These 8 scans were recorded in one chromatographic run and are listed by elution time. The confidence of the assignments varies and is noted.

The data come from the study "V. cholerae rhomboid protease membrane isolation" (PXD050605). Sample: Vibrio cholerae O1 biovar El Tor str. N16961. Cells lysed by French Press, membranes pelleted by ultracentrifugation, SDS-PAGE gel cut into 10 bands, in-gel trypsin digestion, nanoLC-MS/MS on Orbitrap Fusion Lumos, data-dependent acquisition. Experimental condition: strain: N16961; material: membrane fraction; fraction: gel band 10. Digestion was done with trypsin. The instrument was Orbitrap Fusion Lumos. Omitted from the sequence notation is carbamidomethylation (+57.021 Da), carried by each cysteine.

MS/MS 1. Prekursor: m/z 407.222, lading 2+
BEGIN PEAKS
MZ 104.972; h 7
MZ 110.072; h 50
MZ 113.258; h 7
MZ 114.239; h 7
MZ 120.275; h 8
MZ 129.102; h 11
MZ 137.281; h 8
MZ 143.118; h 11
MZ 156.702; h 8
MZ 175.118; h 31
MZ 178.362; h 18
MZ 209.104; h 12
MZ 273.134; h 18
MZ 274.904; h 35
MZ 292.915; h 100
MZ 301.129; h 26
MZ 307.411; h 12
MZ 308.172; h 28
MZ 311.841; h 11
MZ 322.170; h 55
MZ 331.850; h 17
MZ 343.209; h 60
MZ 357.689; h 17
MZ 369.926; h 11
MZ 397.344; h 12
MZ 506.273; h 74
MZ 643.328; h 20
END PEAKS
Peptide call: VAHYPAR
How sure: 90%
Chemical formula: C37H56N12O9; Protein match: Translation initiation inhibitor (VC_2512, Q9KP64); Observed mass: 812.429 Da
Peak identities: 110.072 = imm. H | 143.118 = a2+ | 175.118 = y1+ | 209.104 = int AH | 273.134 = int HY-CO | 301.129 = int HY | 308.172 = b3+ | 322.170 = y5++ | 343.209 = y3+ | 357.689 = y6++ | 506.273 = y4+ | 643.328 = y5+

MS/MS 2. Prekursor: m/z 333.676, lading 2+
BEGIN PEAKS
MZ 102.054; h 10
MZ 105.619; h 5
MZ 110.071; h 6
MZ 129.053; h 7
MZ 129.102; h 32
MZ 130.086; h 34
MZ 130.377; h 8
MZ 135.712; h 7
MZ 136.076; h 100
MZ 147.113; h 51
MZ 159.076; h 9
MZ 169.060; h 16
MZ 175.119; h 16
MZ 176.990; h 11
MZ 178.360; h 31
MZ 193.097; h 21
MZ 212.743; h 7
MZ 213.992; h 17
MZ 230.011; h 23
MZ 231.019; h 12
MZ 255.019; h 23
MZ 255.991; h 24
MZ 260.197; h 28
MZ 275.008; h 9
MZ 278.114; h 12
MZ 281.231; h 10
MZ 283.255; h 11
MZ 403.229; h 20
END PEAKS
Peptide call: no reliable match
Observed mass: 665.337 Da

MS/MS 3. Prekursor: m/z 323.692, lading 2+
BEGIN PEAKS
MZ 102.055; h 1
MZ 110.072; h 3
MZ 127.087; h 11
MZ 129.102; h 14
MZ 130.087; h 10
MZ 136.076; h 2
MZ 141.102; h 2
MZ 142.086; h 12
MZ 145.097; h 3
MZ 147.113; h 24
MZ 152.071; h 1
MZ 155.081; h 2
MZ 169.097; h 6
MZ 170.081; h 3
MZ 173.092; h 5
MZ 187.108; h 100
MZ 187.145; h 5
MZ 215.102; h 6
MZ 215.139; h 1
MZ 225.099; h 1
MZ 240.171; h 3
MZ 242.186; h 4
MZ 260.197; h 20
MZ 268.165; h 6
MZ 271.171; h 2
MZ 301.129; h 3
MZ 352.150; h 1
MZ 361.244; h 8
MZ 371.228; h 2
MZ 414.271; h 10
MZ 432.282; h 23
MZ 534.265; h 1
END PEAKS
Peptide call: none found
Observed mass: 645.369 Da

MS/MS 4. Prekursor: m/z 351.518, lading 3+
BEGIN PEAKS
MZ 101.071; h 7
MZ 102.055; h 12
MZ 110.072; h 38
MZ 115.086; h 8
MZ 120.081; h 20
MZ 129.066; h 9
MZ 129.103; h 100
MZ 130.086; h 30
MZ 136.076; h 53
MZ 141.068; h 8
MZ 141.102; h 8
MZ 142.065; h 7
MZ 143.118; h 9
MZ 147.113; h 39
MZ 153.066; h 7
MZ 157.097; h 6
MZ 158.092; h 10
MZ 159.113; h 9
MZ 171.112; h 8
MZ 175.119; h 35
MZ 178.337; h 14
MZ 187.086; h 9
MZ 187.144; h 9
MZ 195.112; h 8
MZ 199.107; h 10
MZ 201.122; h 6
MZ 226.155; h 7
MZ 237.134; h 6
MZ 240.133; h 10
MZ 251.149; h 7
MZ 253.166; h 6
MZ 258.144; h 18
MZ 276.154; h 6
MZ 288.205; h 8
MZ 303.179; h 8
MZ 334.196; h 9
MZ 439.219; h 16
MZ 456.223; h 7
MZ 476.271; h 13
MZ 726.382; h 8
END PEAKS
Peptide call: unassigned
Observed mass: 1051.532 Da

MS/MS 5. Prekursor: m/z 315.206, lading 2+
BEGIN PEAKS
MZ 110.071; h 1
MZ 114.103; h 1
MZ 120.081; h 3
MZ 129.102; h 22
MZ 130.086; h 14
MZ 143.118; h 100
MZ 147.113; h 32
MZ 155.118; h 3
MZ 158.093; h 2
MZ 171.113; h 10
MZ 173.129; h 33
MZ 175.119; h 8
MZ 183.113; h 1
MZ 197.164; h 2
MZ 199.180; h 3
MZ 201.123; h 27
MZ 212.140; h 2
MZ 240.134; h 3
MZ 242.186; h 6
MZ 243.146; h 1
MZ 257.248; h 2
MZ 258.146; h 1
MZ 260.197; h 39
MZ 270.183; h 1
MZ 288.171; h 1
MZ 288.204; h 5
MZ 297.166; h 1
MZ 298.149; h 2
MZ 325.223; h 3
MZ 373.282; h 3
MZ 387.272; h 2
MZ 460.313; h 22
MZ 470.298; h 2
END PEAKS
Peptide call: none found
Observed mass: 628.397 Da

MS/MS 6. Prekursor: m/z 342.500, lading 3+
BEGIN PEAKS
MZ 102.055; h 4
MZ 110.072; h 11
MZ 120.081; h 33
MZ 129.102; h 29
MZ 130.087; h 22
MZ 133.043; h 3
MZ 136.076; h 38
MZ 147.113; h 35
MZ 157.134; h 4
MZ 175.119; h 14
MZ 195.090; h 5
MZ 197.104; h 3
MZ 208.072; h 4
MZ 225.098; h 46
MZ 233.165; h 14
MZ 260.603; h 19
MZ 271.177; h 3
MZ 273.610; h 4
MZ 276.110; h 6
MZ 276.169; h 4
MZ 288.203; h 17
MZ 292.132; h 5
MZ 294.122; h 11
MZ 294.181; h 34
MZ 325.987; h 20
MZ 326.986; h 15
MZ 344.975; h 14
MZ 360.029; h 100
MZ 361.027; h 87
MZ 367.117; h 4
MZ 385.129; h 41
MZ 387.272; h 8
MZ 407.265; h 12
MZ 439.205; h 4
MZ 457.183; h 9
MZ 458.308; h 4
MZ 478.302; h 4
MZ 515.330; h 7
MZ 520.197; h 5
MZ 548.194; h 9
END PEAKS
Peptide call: unidentified
Observed mass: 1024.478 Da

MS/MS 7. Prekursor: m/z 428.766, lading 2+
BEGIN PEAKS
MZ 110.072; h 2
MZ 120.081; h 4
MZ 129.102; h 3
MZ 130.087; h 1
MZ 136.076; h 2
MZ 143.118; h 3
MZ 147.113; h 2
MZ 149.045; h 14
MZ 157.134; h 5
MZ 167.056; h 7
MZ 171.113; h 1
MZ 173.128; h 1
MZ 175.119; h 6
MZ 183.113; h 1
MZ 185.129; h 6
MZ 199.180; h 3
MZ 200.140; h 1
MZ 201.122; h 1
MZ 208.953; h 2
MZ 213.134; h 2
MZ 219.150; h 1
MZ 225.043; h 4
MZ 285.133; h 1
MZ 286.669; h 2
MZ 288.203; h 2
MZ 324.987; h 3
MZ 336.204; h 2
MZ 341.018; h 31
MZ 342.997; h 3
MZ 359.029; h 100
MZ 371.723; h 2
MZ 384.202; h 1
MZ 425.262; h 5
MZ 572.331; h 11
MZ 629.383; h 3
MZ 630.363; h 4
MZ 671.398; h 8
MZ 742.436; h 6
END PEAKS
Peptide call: LAVFHLR via the M+1 peak
How sure: 90%
Chemical formula: C41H66N12O8; Observed mass: 855.517 Da (M+1 peak)
Peak identities: 110.072 = imm. H | 120.081 = imm. F | 157.134 = a2+ | 175.119 = y1+ | 185.129 = b2+ | 286.669 = y4++ | 288.203 = y2+ | 336.204 = y5++ | 371.723 = y6++ | 384.202 = int VFH | 425.262 = y3+ | 572.331 = y4+ | 671.398 = y5+ | 742.436 = y6+

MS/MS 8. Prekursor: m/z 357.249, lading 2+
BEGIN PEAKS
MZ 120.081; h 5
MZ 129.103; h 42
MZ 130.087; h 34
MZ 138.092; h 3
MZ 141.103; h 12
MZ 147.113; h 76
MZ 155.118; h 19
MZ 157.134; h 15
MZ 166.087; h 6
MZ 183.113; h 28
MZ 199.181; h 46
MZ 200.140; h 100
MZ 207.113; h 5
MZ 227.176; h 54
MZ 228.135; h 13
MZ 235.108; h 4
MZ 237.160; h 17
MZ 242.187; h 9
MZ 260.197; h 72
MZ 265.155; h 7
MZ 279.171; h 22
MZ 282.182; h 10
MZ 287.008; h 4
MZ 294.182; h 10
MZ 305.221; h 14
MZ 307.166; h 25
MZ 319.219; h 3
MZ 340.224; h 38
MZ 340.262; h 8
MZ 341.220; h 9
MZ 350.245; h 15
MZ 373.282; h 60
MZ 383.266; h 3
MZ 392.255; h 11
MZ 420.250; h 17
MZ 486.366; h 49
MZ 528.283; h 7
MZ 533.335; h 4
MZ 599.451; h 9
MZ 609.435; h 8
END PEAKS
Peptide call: unassigned
Observed mass: 712.483 Da